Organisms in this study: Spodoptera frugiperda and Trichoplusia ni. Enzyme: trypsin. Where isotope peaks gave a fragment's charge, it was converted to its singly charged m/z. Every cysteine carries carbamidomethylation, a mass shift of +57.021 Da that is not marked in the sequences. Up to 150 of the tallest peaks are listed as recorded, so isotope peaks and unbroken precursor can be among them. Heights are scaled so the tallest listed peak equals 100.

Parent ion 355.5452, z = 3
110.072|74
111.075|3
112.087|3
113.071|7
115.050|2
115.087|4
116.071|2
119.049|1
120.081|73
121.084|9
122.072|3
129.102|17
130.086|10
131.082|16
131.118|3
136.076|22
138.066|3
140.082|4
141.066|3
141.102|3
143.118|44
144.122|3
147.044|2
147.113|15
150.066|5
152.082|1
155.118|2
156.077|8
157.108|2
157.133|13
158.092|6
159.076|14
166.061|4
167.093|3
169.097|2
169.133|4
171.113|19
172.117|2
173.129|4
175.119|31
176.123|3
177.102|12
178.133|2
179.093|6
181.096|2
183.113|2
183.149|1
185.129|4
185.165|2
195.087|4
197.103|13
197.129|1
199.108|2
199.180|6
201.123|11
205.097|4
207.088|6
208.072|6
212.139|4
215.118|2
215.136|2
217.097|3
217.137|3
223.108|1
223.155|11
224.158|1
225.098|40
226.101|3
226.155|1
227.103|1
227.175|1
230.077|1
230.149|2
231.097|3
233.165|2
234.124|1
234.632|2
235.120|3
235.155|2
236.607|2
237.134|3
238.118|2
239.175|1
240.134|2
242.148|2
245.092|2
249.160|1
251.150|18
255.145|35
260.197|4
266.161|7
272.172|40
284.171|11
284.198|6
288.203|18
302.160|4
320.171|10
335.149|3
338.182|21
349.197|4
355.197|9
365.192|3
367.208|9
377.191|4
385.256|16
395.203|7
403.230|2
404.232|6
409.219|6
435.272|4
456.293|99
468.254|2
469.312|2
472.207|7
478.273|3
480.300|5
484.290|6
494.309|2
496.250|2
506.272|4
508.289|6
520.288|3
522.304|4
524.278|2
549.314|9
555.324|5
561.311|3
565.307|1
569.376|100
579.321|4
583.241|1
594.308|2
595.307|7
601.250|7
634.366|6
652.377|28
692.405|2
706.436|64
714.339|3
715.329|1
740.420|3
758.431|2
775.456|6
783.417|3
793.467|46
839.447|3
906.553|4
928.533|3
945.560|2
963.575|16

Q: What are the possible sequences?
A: TGLSHLAIPR
Posterior probability: 0.99
Lower-ranked matches: none found

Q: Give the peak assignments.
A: 569.376 -> y5 | 456.293 -> y4 | 110.072 -> imm. H | 706.436 -> y6 | 143.118 -> int(GL-CO) | 225.098 -> int(SH) | 272.172 -> y2 | 255.145 -> y2-NH3 | 175.119 -> y1 | 338.182 -> int(LSH) | 171.113 -> int(GL) | 251.150 -> int(HL) | 963.575 -> y9 | 131.082 -> a2 | 385.256 -> y3 | 159.076 -> b2 | 157.133 -> int(LA-CO) | 197.103 -> int(SH-CO) | 223.155 -> int(HL-CO) | 201.123 -> int(LS) | 320.171 -> int(LSH-H2O) | 395.203 -> int(GLSH) | 409.219 -> int(SHLA) | 207.088 -> int(SH-H2O) | 158.092 -> y1-NH3 | 173.129 -> int(LS-CO) | 906.553 -> y8 | 185.129 -> int(LA) | 435.272 -> int(HLAI) | 141.066 -> b2-H2O | 226.101 -> int(SH) iso1 | 112.087 -> imm. R-NH3 | 144.122 -> int(GL-CO) iso1 | 111.075 -> imm. H iso1 | 176.123 -> y1 iso1 | 945.560 -> y9-H2O | 496.250 -> b5 | 468.254 -> a5 | 183.113 -> int(LS-H2O) | 172.117 -> int(GL) iso1 | 157.108 -> y1-H2O | 224.158 -> int(HL-CO) iso1

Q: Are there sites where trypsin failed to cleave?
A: Missed cleavages: none.

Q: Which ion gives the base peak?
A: m/z 569.376 corresponds to y5, i.e. the last 5 residues (LAIPR), charge 1+.

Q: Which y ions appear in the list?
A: y1, y2, y3, y4, y5, y6, y8 and y9.